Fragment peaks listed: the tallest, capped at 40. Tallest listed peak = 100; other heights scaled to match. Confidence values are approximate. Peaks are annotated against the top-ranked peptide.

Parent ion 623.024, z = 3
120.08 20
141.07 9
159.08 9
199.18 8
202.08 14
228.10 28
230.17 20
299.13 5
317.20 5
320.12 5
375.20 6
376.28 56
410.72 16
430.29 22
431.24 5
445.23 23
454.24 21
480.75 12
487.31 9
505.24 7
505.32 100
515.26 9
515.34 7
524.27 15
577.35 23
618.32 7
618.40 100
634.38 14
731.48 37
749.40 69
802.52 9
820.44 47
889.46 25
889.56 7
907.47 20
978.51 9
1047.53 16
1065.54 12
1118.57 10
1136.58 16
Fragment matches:
y_1 +K(tmt) 376.28
y_2 +E 505.32
y_3 +I 618.40
y_4 +I 731.48
y_5 +A 802.52
y_6 +S 889.56
b_1 +(tmt)-S 317.20
b_2 +I 430.29
b_3 +F 577.35
b_4 +G 634.38
b_5 +D 749.40
b_6 +A 820.44
b_7 +S 907.47
b_8 +A 978.51
b_9 +S 1065.54
b_10 +A 1136.58
y_2-H2O 487.31
b_7-H2O 889.46
b_9-H2O 1047.53
b_10-H2O 1118.57
AS-H2O internal 141.07
AS internal 159.08
FGD internal 320.12
imm(F) 120.08
tag ion 230.17
Candidate sequences: {"(tmt)-SIFGDASASAIIEK(tmt)": "secure, 99%"}
Molecular formula: C78[13C]8H141N17[15N]2O26; Intensity explained: 78%; Cleavages seen: 13 of 13; Source protein: Ketoacyl-ACP synthase III (EU348_17395, A0A411DR63); Protein positions: 154-167; Measured neutral mass: 1866.050 Da

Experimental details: Organism: Chryseobacterium sp. P567. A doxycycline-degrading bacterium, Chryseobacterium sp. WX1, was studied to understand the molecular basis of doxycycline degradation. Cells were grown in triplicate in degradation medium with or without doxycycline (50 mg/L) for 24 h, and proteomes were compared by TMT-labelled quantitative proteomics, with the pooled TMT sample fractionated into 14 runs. Sample details: strain: WX1; material: cells; time: 24 h; medium: doxycycline degradation medium. Protease for the digest: trypsin. The mass spectrometer used was Orbitrap Exploris 480, with HCD as the fragmentation method.